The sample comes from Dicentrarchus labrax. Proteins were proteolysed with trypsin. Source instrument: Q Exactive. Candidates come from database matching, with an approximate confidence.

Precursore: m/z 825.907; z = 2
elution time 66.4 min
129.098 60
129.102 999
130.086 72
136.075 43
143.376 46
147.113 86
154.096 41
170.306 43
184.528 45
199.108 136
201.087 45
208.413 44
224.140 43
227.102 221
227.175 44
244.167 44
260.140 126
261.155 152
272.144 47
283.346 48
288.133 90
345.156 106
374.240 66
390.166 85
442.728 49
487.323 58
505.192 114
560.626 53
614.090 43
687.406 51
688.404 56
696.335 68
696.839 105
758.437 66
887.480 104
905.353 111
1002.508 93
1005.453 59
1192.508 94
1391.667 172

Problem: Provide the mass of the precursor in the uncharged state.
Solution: 1649.799 Da, where the mass equals 2 times (m/z − 1.00728).

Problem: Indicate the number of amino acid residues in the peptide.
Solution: 14 residues long.

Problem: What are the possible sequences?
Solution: MKPEYDEAAEILNK
Probability correct: 0.99

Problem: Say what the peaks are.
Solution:
129.102: y1-H2O
130.086: y1-NH3
136.075: imm. Y
147.113: y1
260.140: b2
261.155: y2
374.240: y3
390.166: internal PEY
487.323: y4
505.192: internal PEYD
687.406: y6
696.335: y12 2+
696.839: y12 2+ isotope
758.437: y7
887.480: y8
1002.508: y9
1391.667: y12

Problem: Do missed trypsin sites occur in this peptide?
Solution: Missed cleavages: none.

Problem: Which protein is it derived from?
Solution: Protein disulfide-isomerase A5 (pdia5, A0A8C4E1I1), residues 326 to 339.

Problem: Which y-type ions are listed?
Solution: y1, y2, y3, y4, y6, y7, y8, y9 and y12.

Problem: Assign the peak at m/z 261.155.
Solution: m/z 261.155, ion y2, the last 2 residues (NK), charge 1+.